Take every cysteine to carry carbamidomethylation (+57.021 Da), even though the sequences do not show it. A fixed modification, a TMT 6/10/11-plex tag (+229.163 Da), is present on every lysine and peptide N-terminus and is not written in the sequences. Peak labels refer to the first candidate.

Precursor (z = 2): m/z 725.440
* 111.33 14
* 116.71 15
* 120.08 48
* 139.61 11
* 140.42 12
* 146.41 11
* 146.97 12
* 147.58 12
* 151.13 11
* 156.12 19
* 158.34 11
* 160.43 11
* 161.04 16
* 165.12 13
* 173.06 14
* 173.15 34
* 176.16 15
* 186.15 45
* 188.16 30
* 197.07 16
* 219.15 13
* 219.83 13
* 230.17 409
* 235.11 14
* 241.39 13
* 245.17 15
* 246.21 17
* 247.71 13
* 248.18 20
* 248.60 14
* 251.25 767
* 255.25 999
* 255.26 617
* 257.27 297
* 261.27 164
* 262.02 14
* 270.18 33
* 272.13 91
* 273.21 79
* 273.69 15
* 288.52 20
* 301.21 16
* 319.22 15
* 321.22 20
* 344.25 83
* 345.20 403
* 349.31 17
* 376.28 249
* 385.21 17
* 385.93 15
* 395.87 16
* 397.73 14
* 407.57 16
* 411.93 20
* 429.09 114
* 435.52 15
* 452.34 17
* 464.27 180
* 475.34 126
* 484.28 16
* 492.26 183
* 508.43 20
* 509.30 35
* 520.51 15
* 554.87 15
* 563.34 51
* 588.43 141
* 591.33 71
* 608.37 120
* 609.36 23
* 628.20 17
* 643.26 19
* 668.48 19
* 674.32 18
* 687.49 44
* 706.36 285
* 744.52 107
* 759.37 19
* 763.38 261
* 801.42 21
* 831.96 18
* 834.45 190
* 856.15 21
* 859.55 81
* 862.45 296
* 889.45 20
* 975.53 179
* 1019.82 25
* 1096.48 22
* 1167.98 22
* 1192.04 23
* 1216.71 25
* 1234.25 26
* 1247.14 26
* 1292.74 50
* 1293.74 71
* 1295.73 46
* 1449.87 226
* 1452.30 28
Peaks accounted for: {"y1": 376.28, "y2": 475.34, "y3": 588.43, "y4": 687.49, "y4^2": 344.25, "y5": 744.52, "y6": 859.55, "b1": 345.20, "b2": 492.26, "b3": 591.33, "b4": 706.36, "b5": 763.38, "b6": 862.45, "b7": 975.53, "a2": 464.27, "a3": 563.34, "a6": 834.45, "precursor": 1449.87, "internal GVL": 270.18, "internal VDG": 272.13, "internal DGVL": 385.21, "imm. F": 120.08, "tag ion": 230.17}
Ranked matches:
1. DFVDGVLVK (99%)
Molecular formula: C62[13C]8H114N12[15N]2O18
Backbone bonds with an ion: 8 of 8
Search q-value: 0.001
Precursor neutral mass: 1448.865 Da

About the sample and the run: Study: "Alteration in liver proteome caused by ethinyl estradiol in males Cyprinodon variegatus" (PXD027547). Material from Cyprinodon variegatus was analysed. Sample details: run type: fraction series; material: liver; sex: male; TMT mix: 5 ethinyl estradiol 100 ng/L pools and 5 solvent control (DMSO) pools; time: 7 days exposure. Proteins were subjected to digestion with trypsin. MS/MS acquired on LTQ Orbitrap Elite.